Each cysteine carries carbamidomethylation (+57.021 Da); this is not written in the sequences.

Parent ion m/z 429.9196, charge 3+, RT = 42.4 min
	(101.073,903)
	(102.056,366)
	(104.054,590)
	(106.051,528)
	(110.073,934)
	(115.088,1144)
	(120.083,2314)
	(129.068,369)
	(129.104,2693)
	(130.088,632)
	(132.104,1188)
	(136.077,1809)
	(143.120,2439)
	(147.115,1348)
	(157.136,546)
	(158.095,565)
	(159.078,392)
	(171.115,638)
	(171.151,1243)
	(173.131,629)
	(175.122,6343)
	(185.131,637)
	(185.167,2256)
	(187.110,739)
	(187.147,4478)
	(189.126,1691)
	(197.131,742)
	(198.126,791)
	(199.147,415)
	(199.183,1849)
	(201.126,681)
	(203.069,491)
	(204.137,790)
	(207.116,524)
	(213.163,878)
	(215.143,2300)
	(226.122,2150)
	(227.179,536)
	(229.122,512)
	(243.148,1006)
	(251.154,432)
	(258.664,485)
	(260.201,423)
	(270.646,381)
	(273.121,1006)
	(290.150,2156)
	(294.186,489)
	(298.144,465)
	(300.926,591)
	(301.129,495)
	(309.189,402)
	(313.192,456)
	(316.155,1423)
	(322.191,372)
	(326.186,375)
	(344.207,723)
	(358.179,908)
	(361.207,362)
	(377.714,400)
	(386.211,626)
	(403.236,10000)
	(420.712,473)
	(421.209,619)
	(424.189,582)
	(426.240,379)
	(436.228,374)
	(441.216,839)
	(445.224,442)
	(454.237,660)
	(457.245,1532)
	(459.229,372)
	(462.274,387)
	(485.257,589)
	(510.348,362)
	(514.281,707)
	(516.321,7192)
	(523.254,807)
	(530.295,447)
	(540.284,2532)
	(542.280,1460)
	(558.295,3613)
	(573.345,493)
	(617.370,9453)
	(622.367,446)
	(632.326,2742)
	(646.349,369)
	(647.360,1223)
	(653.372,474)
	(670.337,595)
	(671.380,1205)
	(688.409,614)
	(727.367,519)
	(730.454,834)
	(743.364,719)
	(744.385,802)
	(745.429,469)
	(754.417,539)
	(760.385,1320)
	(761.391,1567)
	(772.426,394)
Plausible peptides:
* NKDVTITLIDR | 99%
Mods: none
Calculated mass: 1286.7194 Da
Mass error: +13.6 ppm
Backbone bonds with an ion: 9 of 10
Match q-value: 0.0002
Order taken from the database: N1-K2
What each peak is: y1+ +R at 175.12 | y2+ +D at 290.15 | y3+ +I at 403.24 | y4+ +L at 516.32 | y4++ at 258.66 | y5+ +T at 617.37 | y5++ at 309.19 | y6+ +I at 730.45 | b2+ +NK at 243.15 | b3+ +D at 358.18 | b4+ +V at 457.25 | b5+ +T at 558.30 | b6+ +I at 671.38 | b7+ +T at 772.43 | y1-NH3+ at 158.10 | y2-NH3+ at 273.12 | y3-NH3+ at 386.21 | b2-NH3+ at 226.12 | b5-H2O+ at 540.28 | b5-H2O++ at 270.65 | b6-H2O+ at 653.37 | b7-H2O+ at 754.42 | b7-H2O++ at 377.71 | internal VT-CO at 173.13 | internal TI-CO at 187.15 | internal TI-H2O at 197.13 | internal LI-CO at 199.18 | internal VT at 201.13 | internal TI at 215.14 | internal LI at 227.18 | internal ID at 229.12 | internal DVT-H2O at 298.14 | internal DVT at 316.16

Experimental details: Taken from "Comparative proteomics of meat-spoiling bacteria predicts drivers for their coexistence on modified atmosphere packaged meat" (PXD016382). The sample: material: bacterial cells; medium: meat simulation medium; time: exponential growth phase. The peptides result from digestion with trypsin. For these measurements the instrument was Q Exactive HF-X and fragmentation was done by HCD.